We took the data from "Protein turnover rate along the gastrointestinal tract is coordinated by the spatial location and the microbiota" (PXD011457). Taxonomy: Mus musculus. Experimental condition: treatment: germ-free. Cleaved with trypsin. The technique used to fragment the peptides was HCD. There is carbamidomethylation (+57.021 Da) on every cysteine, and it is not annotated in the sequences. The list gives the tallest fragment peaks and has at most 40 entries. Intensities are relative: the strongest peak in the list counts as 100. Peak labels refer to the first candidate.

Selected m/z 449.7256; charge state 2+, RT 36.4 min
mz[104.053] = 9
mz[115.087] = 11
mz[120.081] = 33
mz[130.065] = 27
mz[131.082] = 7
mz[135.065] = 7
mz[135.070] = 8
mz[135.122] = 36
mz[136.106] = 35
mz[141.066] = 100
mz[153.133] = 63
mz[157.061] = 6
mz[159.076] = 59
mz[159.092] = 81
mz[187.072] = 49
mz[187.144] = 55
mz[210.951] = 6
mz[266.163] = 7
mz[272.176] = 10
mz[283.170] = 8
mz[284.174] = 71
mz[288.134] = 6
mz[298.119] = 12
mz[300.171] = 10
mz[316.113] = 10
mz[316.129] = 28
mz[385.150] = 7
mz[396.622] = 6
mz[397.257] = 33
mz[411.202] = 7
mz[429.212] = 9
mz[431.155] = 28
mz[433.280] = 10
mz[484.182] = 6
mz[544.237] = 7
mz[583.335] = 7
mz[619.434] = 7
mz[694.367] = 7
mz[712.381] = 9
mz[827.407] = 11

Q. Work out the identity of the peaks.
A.
| m/z | ion |
|---|---|
| 104.053 | imm M |
| 135.122 | y1-H2O |
| 136.106 | y1-NH3 |
| 153.133 | y1 |
| 159.076 | a2 |
| 159.092 | imm W |
| 187.072 | b2 |
| 266.163 | y2-H2O |
| 272.176 | internal WL-CO |
| 284.174 | y2 |
| 288.134 | internal EW-CO |
| 298.119 | internal EW-H2O |
| 300.171 | internal WL |
| 316.113 | b3 |
| 316.129 | internal EW |
| 397.257 | y3 |
| 411.202 | internal EWL-H2O |
| 429.212 | internal EWL |
| 431.155 | internal DEW |
| 484.182 | b4-H2O |
| 544.237 | internal DEWL |
| 583.335 | y4 |
| 694.367 | y5-H2O |
| 712.381 | y5 |
| 827.407 | y6 |

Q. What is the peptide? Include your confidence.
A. ADEWLMK[+6.0201]
Probability: 99%

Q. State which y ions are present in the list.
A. y1, y2, y3, y4, y5 and y6.

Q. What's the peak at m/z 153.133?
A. The signal at m/z 153.133 corresponds to y1, namely the last residue (K), charge 1+.